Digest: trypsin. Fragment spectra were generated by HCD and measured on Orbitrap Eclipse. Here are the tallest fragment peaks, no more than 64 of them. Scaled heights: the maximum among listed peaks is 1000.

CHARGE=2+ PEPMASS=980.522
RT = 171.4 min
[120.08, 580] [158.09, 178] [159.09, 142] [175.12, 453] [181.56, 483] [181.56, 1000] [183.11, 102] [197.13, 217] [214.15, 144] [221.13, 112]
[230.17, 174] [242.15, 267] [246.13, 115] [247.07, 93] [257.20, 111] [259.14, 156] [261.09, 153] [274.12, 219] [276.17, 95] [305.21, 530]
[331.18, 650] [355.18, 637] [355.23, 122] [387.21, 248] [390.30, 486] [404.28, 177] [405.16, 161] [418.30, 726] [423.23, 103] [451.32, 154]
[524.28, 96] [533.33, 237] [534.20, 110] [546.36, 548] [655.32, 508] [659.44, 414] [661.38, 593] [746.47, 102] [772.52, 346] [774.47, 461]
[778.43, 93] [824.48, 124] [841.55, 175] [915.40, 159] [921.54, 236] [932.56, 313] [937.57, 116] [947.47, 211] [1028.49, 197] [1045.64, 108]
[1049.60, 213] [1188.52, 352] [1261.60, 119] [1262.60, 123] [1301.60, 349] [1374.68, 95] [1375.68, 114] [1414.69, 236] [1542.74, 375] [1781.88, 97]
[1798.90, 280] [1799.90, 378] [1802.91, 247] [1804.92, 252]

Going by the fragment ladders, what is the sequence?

A precursor at m/z 980.522 with charge 2+ means a neutral mass of 1959.029 Da.

y ladder (C-terminus first), start = water + proton (19.018):
y1 175.12: +156.10 = R
y2 276.17: +101.05 = T
y3 423.23: +147.06 = F
y4 524.28: +101.05 = T
y5 655.32: +131.04 = M
y7 915.40: +260.08 = a gap, perhaps E + M
y8 1028.49: +113.09 = L/I
y9 1188.52: +160.03 = C(+57.02)
y10 1301.60: +113.08 = L/I
y11 1414.69: +113.09 = L/I
y12 1542.74: +128.05 = Q
What is left from the last y ion to MH+: 417.30 = L/I with the terminal +304.21

Take a proton (1.007) as the start and read the b series from the N-terminus:
b1 418.30: +417.29 = L/I with the terminal +304.21
b2 546.36: +128.06 = Q
b3 659.44: +113.08 = L/I
b4 772.52: +113.08 = L/I
b5 932.56: +160.04 = C(+57.02)
b6 1045.64: +113.08 = L/I

What the steps support is [TMTpro]-LQLLC[Carbamidomethyl]L[260.08]MTFTR; they leave the rest open. Any L could be I.

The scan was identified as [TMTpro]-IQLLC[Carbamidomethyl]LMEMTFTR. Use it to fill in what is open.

- ME: calculated 260.083, observed 260.08
The whole peptide comes to 1959.032 Da, against 1959.029 measured.

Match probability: 0.99
Ions assigned:
| m/z | ion |
|---|---|
| 120.08 | Imm-F |
| 158.09 | y1-17 |
| 175.12 | y1 |
| 259.14 | y2-17 |
| 276.17 | y2 |
| 305.21 | whole tag |
| 355.23 | internal-QLL |
| 387.21 | internal-LLC[Carbamidomethyl] |
| 390.30 | a1 |
| 405.16 | internal-C[Carbamidomethyl]LM |
| 418.30 | b1 |
| 423.23 | y3 |
| 524.28 | y4 |
| 534.20 | internal-C[Carbamidomethyl]LME |
| 546.36 | b2 |
| 655.32 | y5 |
| 659.44 | b3 |
| 772.52 | b4 |
| 915.40 | y7 |
| 932.56 | b5 |
| 1028.49 | y8 |
| 1045.64 | b6 |
| 1188.52 | y9 |
| 1301.60 | y10 |
| 1414.69 | y11 |
| 1542.74 | y12 |